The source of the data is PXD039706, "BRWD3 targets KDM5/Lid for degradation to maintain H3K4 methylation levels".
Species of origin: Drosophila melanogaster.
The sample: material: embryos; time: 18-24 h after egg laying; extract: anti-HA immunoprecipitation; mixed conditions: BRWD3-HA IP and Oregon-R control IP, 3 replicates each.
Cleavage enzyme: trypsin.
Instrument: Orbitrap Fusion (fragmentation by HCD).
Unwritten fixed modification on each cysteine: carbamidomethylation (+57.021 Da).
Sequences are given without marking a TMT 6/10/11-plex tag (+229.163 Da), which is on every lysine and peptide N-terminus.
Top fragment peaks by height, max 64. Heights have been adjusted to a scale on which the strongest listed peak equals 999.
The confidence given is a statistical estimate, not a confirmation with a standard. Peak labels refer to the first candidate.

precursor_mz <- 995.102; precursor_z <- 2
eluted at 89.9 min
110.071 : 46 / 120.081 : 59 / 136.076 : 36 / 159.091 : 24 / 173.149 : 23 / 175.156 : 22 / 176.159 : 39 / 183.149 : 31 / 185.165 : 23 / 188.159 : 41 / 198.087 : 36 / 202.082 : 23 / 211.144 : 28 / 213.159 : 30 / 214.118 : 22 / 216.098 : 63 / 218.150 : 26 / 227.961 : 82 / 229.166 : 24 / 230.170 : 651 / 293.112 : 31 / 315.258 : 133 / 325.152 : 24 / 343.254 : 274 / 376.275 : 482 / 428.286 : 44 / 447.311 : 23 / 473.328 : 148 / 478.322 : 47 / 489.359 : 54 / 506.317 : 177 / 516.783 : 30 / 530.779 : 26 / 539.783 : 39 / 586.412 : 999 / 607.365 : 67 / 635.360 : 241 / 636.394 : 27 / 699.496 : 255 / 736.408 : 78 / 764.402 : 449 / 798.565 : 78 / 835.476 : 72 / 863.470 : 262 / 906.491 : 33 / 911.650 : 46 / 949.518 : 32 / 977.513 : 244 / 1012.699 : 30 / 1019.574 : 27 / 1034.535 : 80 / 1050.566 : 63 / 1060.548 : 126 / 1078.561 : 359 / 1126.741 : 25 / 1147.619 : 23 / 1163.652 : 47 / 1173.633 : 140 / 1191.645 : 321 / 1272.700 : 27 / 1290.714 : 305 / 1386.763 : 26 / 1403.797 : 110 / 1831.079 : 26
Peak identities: {"376.275": "y1 +K", "489.359": "y2 +I", "586.412": "y3 +P", "699.496": "y4 +L", "798.565": "y5 +V", "911.650": "y6 +L", "1012.699": "y7 +T", "1126.741": "y8 +N", "343.254": "b1 +L", "506.317": "b2 +Y", "635.360": "b3 +E", "764.402": "b4 +E", "863.470": "b5 +V", "977.513": "b6 +N", "1078.561": "b7 +T", "1191.645": "b8 +L", "1290.714": "b9 +V", "1403.797": "b10 +L", "1060.548": "b7-18", "1173.633": "b8-18", "1272.700": "b9-18", "1386.763": "b10-17", "315.258": "a1", "478.322": "a2", "607.365": "a3", "736.408": "a4", "835.476": "a5", "949.518": "a6", "1050.566": "a7", "1163.652": "a8", "183.149": "int LP-28", "185.165": "int LV-28", "198.087": "int NT-18", "211.144": "int LP", "213.159": "int LV", "214.118": "int VN", "216.098": "int NT", "293.112": "int YE", "136.076": "immonium Y", "230.170": "tag ion"}
Plausible peptides:
  LYEEVNTLVLPIK, 99%
Formula: C88[13C]8H159N17[15N]2O25
Intensity explained: 87%
Backbone bonds with an ion: 12 of 12
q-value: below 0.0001
Neutral mass: 1988.189 Da